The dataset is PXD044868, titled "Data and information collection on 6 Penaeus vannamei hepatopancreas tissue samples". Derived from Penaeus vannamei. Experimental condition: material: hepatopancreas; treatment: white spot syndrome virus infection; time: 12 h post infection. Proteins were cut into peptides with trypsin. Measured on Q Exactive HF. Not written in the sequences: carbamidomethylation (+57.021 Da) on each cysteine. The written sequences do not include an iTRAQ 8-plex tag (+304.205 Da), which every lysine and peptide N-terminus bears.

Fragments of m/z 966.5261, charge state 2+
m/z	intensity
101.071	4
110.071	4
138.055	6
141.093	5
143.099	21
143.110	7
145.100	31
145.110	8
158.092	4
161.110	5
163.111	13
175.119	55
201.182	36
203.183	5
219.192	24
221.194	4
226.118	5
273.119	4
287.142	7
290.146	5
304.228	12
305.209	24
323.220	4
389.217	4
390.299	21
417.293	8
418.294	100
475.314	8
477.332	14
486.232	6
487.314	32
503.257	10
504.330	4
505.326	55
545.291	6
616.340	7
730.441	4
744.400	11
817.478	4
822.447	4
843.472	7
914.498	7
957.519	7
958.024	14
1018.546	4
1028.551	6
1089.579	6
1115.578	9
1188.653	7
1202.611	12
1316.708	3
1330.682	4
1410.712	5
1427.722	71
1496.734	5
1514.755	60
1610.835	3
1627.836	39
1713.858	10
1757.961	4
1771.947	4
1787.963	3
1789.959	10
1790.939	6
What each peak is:
101.071,immonium Q
158.092,y1-NH3+
175.119,y1+
226.118,PQ internal
273.119,y2-NH3+
290.146,y2+
389.217,y3+
390.299,a1+
418.294,b1+
477.332,a2+
486.232,y4-NH3+
487.314,b2-H2O+
503.257,y4+
505.326,b2+
616.340,y5+
730.441,b4+
744.400,y6+
817.478,b5+
843.472,y7+
914.498,y8+
957.519,parent-H2O++
958.024,parent-NH3++
1018.546,b7+
1028.551,y9+
1089.579,b8+
1115.578,y10+
1188.653,b9+
1202.611,y11+
1316.708,b10+
1330.682,y12+
1410.712,y13-NH3+
1427.722,y13+
1496.734,y14-H2O+
1514.755,y14+
Peptide call: LSPQSSNAVQLNVDR
ID confidence: firm, 99%
Mods: only the fixed ones
Elemental formula: C74[13C]7H138N25[15N]O28
Precursor mass error: -0.1 ppm
Matched intensity: 64%
Cleavages seen: 14 of 14
Protein match: Basement membrane-specific heparan sulfate proteoglycan core protein (C7M84_024880, A0A3R7MHL2)
Residues: 379-393
Protein's organism: Penaeus vannamei